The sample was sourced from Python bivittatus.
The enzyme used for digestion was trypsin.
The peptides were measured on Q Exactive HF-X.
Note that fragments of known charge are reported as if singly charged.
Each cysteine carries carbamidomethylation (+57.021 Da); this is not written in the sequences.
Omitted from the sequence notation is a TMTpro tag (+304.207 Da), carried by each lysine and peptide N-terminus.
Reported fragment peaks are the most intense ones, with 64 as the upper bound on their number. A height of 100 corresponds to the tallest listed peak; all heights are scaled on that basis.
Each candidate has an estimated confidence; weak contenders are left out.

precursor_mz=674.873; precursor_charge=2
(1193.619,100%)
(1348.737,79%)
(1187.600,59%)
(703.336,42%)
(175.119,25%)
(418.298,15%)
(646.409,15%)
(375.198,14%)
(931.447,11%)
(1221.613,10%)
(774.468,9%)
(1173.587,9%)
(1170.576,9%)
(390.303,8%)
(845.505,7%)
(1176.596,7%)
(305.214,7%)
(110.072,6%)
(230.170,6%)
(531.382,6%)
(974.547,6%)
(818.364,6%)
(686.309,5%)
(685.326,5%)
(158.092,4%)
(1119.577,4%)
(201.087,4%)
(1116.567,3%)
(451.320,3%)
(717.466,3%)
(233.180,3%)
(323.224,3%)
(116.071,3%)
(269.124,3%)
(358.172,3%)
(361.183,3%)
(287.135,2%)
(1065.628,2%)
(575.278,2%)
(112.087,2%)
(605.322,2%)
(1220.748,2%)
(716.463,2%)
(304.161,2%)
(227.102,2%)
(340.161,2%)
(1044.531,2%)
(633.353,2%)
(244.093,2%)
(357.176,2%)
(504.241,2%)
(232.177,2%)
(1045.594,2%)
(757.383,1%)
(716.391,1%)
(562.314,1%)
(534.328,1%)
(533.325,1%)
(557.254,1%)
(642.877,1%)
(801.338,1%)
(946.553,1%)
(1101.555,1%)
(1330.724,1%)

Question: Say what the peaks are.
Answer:
1348.737	precursor
703.336	y6
175.119	y1
418.298	b1
646.409	b3
375.198	y3
931.447	y8
774.468	b4
390.303	a1
845.505	b5
305.214	cleaved tag
531.382	b2
974.547	b6
818.364	y7
686.309	y6-NH3
685.326	y6-H2O
158.092	y1-NH3
358.172	y3-NH3
287.135	y2-NH3
575.278	y5
112.087	immonium R-NH3
304.161	y2
357.176	int(LDQ)
504.241	y4
1045.594	b7
801.338	y7-NH3
946.553	a6

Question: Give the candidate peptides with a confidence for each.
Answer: ILDQAEAER
P(correct): 99%
Next best: -

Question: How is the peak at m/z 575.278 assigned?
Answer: Assignment for m/z 575.278: y5, i.e. the last 5 residues (AEAER), charge 1+.

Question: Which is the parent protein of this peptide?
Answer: Major vault protein (MVP, A0A9F2NVN6), residues 679 to 687.